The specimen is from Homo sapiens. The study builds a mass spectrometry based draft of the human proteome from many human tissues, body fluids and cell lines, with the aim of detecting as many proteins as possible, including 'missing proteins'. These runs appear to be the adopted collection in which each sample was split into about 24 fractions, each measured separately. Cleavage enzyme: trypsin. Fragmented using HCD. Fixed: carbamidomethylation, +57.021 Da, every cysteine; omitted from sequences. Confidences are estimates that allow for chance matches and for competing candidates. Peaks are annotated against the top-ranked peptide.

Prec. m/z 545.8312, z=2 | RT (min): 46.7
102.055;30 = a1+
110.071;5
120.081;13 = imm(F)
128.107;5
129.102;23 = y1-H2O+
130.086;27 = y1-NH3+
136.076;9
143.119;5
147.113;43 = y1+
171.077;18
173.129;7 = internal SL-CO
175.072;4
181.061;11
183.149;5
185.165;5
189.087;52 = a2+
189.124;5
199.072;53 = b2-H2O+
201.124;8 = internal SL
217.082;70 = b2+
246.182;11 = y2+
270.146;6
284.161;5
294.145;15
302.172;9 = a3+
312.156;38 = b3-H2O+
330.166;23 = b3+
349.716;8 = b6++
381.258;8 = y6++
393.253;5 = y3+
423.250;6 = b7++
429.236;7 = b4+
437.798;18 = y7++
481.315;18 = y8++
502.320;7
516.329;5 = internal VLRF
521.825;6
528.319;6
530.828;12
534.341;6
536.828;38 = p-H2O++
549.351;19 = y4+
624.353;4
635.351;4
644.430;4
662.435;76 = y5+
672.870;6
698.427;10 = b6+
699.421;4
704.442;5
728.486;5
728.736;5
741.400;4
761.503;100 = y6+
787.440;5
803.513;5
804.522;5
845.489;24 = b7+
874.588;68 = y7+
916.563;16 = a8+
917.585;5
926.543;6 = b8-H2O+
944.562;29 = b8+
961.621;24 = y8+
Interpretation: [+42.0106]-SSLVLRFVK
Est. probability: 0.99
Calculated mass: 1089.6546 Da